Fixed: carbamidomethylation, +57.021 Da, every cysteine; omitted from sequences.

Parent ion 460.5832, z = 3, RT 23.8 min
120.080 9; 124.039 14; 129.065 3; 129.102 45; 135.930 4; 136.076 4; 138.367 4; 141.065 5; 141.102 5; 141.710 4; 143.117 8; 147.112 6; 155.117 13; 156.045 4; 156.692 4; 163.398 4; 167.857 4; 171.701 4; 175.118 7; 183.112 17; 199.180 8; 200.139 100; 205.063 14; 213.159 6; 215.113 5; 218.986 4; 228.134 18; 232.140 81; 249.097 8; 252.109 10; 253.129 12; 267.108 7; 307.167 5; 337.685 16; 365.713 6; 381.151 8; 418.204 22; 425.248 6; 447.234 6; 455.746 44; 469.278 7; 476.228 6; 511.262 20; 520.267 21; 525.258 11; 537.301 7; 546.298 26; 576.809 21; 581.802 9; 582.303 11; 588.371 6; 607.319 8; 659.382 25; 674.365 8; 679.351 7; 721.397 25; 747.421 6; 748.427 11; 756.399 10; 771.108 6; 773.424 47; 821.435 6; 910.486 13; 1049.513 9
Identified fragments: y1 at 175.118 | a2 at 200.139 | y2-NH3 at 215.113 | b2 at 228.134 | y2 at 232.140 | internal EH-H2O at 249.097 | internal HN at 252.109 | internal EH at 267.108 | internal EHN at 381.151 | y4 at 418.204 | y8-NH3^2+ at 447.234 | y8^2+ at 455.746 | y9-H2O^2+ at 511.262 | y9^2+ at 520.267 | y5 at 546.298 | y10^2+ at 576.809 | b5 at 607.319 | y6 at 659.382 | y7-NH3 at 756.399 | y7 at 773.424 | y8 at 910.486
Candidates, best first:
* NLIEHNLKADGR 0.99
Precursor error: -2.9 ppm | Cleavages seen: 9 of 11 | Species: Flavobacterium johnsoniae | Measured neutral mass: 1378.728 Da

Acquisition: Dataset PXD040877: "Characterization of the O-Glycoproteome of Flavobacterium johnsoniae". The origin of the sample is Flavobacterium johnsoniae UW101. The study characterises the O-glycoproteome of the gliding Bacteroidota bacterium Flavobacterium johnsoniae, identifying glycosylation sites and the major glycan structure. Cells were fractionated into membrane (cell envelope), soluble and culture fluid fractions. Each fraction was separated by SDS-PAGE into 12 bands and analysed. Sample details: strain: UW101; extract: SDS-PAGE gel bands, trypsin digest. Enzymatic digestion was performed using trypsin. The spectra were recorded on Orbitrap Fusion Lumos.